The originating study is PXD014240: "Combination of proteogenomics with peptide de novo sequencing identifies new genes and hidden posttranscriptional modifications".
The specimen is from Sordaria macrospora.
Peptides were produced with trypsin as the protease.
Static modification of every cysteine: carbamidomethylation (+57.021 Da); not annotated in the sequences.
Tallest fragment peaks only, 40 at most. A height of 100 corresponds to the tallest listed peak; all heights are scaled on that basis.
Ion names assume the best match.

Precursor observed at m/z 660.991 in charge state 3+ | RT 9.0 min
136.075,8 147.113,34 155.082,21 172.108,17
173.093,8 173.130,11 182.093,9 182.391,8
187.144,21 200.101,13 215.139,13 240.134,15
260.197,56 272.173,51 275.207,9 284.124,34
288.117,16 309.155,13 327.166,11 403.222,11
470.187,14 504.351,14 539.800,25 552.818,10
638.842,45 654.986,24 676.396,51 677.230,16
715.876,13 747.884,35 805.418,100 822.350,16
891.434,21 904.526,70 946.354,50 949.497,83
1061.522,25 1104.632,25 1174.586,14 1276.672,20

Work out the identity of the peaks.
y1 at 147.113 | int AT-H2O at 155.082 | a2 at 172.108 | int AT at 173.093 | b2-H2O at 182.093 | b2 at 200.101 | y2 at 275.207 | b3-NH3 at 284.124 | int TAD at 288.117 | y7++ at 403.222 | b5-NH3 at 470.187 | y4 at 504.351 | y10++ at 552.818 | y12++ at 638.842 | prec-H2O+++ at 654.986 | y6 at 676.396 | y14-CH4SO++ at 715.876 | y14++ at 747.884 | y17++ at 891.434 | y8 at 904.526 | b10-H2O at 946.354 | y10 at 1104.632 | y12 at 1276.672

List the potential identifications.
QATADAM[+15.9949]GDSLVEGDKTKK
Confidence: 99%
Next best: none found

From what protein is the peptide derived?
CUE domain-containing protein (SMACR_06723, A0A8S8ZTC6), residues 442 to 460.